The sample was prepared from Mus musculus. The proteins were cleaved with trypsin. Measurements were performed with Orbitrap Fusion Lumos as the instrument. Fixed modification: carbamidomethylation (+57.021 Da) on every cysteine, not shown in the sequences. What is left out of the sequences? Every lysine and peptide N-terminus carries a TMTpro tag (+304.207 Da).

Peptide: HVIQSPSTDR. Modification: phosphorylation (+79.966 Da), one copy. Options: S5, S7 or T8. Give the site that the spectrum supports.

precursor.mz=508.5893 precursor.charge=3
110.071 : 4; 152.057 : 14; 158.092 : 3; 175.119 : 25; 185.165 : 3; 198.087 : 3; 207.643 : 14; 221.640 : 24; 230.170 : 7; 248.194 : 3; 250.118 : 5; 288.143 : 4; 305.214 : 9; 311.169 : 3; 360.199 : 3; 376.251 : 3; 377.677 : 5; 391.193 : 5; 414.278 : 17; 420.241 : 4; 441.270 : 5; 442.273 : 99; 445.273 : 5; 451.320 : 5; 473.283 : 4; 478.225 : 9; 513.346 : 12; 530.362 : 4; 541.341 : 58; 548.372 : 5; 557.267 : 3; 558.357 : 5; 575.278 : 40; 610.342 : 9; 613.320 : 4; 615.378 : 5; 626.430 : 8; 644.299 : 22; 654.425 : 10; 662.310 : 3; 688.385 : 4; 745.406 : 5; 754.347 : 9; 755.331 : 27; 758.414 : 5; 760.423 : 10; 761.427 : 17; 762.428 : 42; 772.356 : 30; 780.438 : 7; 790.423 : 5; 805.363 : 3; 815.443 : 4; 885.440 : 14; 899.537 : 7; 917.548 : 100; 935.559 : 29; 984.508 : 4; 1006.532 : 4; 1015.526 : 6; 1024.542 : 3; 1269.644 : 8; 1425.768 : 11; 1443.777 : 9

Localized to S5: HVIQS[+79.9663]PSTDR. The site that agrees with y5++ at 288.143, y4 at 478.225 and y5 at 575.278 is S5 and not S7. The ion evidence from y3 at 391.193, y4 at 478.225 and y5 at 575.278 matches a modified S5 and not a modification on T8.

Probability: 0.99
Peak annotations: 442.273 -> b1; 541.341 -> b2; 575.278 -> y5; 772.356 -> y7-H3PO4; 175.119 -> y1; 221.640 -> b1++; 644.299 -> y6-H3PO4; 414.278 -> a1; 885.440 -> y8-H3PO4; 513.346 -> a2; 654.425 -> b3; 478.225 -> y4; 305.214 -> intact tag; 626.430 -> a3; 391.193 -> y3; 110.071 -> imm(H); 288.143 -> y5++; 984.508 -> y9-H3PO4; 557.267 -> y5-H2O; 158.092 -> y1-NH3